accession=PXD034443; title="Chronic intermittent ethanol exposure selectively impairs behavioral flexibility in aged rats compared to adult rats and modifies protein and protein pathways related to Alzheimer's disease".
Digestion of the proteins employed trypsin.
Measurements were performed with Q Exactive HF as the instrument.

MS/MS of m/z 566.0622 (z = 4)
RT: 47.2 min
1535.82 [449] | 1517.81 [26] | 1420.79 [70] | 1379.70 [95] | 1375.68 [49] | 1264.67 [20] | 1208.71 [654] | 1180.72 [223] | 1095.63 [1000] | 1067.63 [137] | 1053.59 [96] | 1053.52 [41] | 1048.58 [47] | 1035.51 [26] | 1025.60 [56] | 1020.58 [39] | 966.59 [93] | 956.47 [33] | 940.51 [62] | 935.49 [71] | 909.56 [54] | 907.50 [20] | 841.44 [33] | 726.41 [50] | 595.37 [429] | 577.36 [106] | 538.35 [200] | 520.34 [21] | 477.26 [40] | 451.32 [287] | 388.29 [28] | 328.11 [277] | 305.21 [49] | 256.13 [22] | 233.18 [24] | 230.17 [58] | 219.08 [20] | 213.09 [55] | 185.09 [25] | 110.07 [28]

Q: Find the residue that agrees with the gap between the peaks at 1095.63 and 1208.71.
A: That is a gap of 113.08, so it matches leucine or isoleucine (L/I) (residue mass 113.08).

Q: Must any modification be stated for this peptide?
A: Yes, list a TMTpro tag on the N-terminus, a TMTpro tag on K3 and a TMTpro tag on K13.

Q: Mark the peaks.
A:
451.32 → y(1)
538.35 → y(2)
595.37 → y(3)
726.41 → y(4)
841.44 → y(5)
956.47 → y(6)
1053.52 → y(7)
477.26 → b(2)
909.56 → b(3)
966.59 → b(4)
1095.63 → b(5)
1208.71 → b(6)
1420.79 → b(8)
1535.82 → b(9)
520.34 → y(2)-H2O
577.36 → y(3)-H2O
1035.51 → y(7)-H2O
1517.81 → b(9)-H2O
1067.63 → a(5)
1180.72 → a(6)
185.09 → int. PD-CO
213.09 → int. PD
328.11 → int. PDD
305.21 → intact tag

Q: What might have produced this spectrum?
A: (tmtpro)-GDK(tmtpro)GEIPDDMGSK(tmtpro), 99%

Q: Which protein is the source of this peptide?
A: Disks large homolog 1 (Dlg1, Q62696), residues 665 to 677.

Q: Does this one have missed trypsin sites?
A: n = 1; after K3.